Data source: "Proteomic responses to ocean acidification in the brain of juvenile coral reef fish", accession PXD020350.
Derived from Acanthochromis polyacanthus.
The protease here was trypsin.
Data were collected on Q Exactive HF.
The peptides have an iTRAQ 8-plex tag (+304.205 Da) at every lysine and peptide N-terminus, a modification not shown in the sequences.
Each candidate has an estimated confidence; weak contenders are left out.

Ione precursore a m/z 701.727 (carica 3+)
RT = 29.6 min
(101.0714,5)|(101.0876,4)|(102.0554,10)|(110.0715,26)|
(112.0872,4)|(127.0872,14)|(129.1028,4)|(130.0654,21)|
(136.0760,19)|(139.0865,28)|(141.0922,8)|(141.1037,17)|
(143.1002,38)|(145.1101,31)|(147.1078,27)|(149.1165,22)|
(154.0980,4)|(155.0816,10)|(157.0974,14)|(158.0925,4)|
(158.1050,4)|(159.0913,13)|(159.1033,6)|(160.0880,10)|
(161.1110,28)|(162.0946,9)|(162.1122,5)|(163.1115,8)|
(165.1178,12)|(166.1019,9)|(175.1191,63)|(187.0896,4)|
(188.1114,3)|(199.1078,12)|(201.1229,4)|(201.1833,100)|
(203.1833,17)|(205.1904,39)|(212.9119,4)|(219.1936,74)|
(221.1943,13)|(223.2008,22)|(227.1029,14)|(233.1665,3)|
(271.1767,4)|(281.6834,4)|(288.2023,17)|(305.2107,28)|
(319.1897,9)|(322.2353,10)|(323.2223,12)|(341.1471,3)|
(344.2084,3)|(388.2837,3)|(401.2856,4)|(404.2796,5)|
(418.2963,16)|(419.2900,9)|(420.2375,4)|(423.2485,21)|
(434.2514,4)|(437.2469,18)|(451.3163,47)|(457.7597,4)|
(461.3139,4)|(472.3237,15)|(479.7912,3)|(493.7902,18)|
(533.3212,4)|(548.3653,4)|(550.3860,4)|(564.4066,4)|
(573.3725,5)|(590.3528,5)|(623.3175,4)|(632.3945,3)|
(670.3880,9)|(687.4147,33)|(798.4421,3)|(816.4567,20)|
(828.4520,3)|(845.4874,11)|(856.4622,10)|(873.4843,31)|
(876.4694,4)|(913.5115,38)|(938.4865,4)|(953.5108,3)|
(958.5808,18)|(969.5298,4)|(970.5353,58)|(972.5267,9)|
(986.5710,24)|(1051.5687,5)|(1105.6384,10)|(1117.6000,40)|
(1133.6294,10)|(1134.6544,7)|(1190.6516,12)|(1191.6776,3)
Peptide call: REPWLFGPENTALIR (prob. 99%)
Bonds covered: 13 of 14
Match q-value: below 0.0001
Order not fixed by the main ion series: E9-N10
Labelled peaks: 175.1191 = y1 | 288.2023 = y2 | 401.2856 = y3 | 472.3237 = y4 | 573.3725 = y5 | 816.4567 = y7 | 913.5115 = y8 | 970.5353 = y9 | 1117.6000 = y10 | 461.3139 = b1 | 590.3528 = b2 | 687.4147 = b3 | 344.2084 = b3^2 | 873.4843 = b4 | 437.2469 = b4^2 | 986.5710 = b5 | 493.7902 = b5^2 | 1133.6294 = b6 | 1190.6516 = b7 | 158.0925 = y1-NH3 | 271.1767 = y2-NH3 | 798.4421 = y7-H2O | 953.5108 = y9-NH3 | 670.3880 = b3-NH3 | 856.4622 = b4-NH3 | 845.4874 = a4 | 958.5808 = a5 | 1105.6384 = a6 | 341.1471 = PEN internal | 102.0554 = imm(E) | 112.0872 = imm(R-NH3) | 159.0913 = imm(W) | 305.2107 = intact tag